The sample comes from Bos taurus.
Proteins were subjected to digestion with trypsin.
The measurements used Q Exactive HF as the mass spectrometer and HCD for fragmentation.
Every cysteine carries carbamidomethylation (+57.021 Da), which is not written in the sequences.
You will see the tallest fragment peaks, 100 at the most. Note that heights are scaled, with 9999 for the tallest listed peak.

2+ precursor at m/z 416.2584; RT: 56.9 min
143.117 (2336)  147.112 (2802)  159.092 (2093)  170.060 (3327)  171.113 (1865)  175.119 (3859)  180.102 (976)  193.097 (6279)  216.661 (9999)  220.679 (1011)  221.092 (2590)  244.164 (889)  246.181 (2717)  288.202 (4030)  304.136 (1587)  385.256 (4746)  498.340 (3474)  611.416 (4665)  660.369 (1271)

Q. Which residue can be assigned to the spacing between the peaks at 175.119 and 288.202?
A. Difference 113.083, in line with leucine or isoleucine (L/I) (residue mass 113.084).

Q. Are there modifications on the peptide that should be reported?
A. No, none to report.

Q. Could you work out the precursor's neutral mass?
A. 830.502 Da, where the mass equals 2 times (m/z − 1.00728).

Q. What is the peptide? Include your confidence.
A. GYLLPLR (confidence 0.99)

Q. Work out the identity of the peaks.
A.
  193.097 a2
  385.256 y3
  611.416 y5
  288.202 y2
  175.119 y1
  498.340 y4
  221.092 b2

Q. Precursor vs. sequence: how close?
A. theoretical_mz=416.2580; error=+1.0 ppm.

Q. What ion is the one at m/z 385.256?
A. Peak at m/z 385.256, assigned y3: the last 3 residues (PLR), charge 1+.

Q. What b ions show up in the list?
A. b2.

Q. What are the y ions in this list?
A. y1, y2, y3, y4 and y5.